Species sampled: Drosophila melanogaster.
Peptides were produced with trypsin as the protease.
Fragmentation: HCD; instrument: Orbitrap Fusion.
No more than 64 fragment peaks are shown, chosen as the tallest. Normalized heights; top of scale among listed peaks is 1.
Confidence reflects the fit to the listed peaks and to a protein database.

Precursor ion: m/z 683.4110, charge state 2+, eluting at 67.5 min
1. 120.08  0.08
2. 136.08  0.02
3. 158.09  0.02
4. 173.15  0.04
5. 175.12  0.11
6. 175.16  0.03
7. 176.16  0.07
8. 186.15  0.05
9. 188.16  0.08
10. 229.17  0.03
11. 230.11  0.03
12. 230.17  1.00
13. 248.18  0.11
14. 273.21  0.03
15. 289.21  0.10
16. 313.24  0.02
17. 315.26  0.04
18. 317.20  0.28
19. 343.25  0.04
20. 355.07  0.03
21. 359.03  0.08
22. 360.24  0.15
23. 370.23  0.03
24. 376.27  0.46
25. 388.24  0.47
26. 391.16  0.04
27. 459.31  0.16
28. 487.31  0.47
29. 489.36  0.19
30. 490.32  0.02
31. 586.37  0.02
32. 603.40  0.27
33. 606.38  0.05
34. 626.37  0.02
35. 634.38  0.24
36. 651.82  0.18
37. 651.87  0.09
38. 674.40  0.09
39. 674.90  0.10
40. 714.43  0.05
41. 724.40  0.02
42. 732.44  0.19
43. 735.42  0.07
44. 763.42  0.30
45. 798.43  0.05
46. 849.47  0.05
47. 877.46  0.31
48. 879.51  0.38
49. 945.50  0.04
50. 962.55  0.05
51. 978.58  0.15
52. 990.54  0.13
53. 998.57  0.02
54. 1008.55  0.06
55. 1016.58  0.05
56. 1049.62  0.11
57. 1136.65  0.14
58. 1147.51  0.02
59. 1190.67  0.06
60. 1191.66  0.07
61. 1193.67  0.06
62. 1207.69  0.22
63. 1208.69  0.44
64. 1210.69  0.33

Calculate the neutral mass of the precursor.
The m/z less the proton mass (1.00728), all multiplied by 2, is 1364.807 Da.

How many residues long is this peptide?
8 amino acid residues.

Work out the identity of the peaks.
  376.27 y1
  489.36 y2
  603.40 y3
  732.44 y4
  879.51 y5
  978.58 y6
  1049.62 y7
  317.20 b1
  388.24 b2
  487.31 b3
  634.38 b4
  763.42 b5
  877.46 b6
  990.54 b7
  586.37 y3-17
  714.43 y4-18
  370.23 b2-18
  289.21 a1
  360.24 a2
  459.31 a3
  606.38 a4
  735.42 a5
  849.47 a6
  962.55 a7
  674.40 p-18(2+)
  674.90 p-17(2+)
  391.16 internal FEN
  120.08 F immonium
  230.17 cleaved tag

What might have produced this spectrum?
[+229.1629]-SAVFENLK[+229.1629]
Posterior probability: 99%
Other candidates: n/a

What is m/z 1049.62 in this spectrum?
The peak at m/z 1049.62 is y7: the last 7 residues (AVFENLK), charge 1+.

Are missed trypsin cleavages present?
Zero.